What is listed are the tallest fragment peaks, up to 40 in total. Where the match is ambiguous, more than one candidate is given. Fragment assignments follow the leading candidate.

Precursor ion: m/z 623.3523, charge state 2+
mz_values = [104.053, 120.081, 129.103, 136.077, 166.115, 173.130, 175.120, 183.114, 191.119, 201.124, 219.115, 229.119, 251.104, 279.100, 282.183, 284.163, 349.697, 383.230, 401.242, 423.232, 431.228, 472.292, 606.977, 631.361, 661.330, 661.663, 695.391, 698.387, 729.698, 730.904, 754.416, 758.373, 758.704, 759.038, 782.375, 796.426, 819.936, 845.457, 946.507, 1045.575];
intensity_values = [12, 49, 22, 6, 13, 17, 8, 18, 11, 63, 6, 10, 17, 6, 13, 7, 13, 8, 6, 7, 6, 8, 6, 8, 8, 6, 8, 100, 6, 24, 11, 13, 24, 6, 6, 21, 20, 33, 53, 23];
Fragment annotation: imm F (120.08), a2 (173.13), y1 (175.12), b2-H2O (183.11), b2 (201.12), b3-H2O (282.18), y6²⁺ (349.70), b4-H2O (383.23), b4 (401.24), y7²⁺ (423.23), y4 (472.29), y6 (698.39), y7 (845.46), y8 (946.51), y9 (1045.58)
Assignment: VTVTFPESLPR
Confidence: confident, 99%
Mods: none | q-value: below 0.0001 | Protein's organism: Acididesulfobacillus acetoxydans | Stretches of unproven order: V1-T2, P6-E7, S8-P10

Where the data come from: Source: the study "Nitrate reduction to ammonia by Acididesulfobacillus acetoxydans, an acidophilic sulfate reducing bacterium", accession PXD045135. The biological source of the sample is Acididesulfobacillus acetoxydans. Sample details: strain: DSM 29876; material: cells; medium: anoxic basal medium with glycerol and yeast extract; time: mid-exponential phase; treatment: nitrate as electron acceptor (20 mM nitrate). The digesting enzyme was trypsin. Instrument: Orbitrap Exploris 480; fragmentation: HCD.